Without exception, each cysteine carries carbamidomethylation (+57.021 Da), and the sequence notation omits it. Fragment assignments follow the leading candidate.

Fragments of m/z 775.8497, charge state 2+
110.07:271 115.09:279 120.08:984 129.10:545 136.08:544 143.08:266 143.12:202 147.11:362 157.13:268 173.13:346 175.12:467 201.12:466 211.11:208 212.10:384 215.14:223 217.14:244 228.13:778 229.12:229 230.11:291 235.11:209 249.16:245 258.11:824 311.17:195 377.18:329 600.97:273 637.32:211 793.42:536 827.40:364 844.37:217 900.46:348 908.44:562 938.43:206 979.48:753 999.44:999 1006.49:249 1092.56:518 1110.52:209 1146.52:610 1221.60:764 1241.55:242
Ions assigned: 147.11: y1; 827.40: y7; 999.44: y9; 1146.52: y10; 143.08: b2; 258.11: b3; 129.10: y1-H2O; 115.09: a2; 230.11: a3; 120.08: imm(F); 136.08: imm(Y)
Possible peptides:
#1 AADFFGDGSMYIEK [high, 90%]
Precursor error: +5.8 ppm
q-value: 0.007
Protein: biotin carboxylase (BATR1942_07175, A0ABM5LXE7)
Species: Bacillus atrophaeus
Observed mass: 1549.685 Da

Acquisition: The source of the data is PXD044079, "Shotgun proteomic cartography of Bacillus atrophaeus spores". Sampled organism(s): Bacillus atrophaeus ATCC 9372. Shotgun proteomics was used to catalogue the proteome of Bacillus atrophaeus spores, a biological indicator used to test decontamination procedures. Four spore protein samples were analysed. The sample: strain: ATCC 9372; material: spores; extract: SDS-PAGE single band, trypsin digest. Proteolysis was carried out with trypsin. Acquisition was done on Q Exactive HF.